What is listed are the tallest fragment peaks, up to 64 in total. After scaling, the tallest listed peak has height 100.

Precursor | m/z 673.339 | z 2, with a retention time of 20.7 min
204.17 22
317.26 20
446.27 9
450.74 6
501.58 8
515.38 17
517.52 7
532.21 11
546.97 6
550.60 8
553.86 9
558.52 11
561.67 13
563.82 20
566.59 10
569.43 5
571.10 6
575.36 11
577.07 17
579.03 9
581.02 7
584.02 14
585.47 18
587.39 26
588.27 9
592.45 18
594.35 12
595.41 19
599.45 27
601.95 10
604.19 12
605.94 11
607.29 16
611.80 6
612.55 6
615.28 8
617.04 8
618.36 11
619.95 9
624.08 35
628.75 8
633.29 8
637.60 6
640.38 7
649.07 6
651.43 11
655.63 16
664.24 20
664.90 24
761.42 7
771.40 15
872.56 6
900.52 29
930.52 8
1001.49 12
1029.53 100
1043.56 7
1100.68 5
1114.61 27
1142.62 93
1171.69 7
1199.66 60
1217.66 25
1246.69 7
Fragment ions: 204.17 [y2] | 317.26 [y3] | 446.27 [y4] | 575.36 [y5] | 761.42 [y7] | 595.41 [y11++] | 1246.69 [y12] | 624.08 [y12++] | 585.47 [b6] | 771.40 [b8] | 900.52 [b9] | 1029.53 [b10] | 1142.62 [b11] | 1199.66 [b12] | 872.56 [a9] | 1001.49 [a10] | 1114.61 [y10-H2O or a11] | 664.24 [precursor-H2O++]
Suggested sequence: VGGSQRGEEELGK (prob. 99%)
Modified residues: none
Theoretical neutral mass: 1344.6634 Da
Intensity explained: 50%
Bonds covered: 8 of 12
Observed mass: 1344.663 Da
Stretches of unproven order: G3-R6, G7-E8

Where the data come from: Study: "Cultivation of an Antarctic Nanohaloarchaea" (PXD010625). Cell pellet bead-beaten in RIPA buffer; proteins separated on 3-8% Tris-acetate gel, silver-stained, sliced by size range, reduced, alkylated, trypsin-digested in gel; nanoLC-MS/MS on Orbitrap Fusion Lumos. Conditions of this sample: run type: fraction series; organism: Candidatus Nanohaloarchaeum antarcticus with Halorubrum lacusprofundi (enrichment co-culture); material: cells (whole cell protein extract); extract: SDS-PAGE gel slice, in-gel trypsin digest; fraction: gel slice 175-315 kDa. The proteins underwent trypsin digestion. Data acquired on Orbitrap Fusion Lumos. Fragment masses are of low resolution, good to about 0.5 m/z.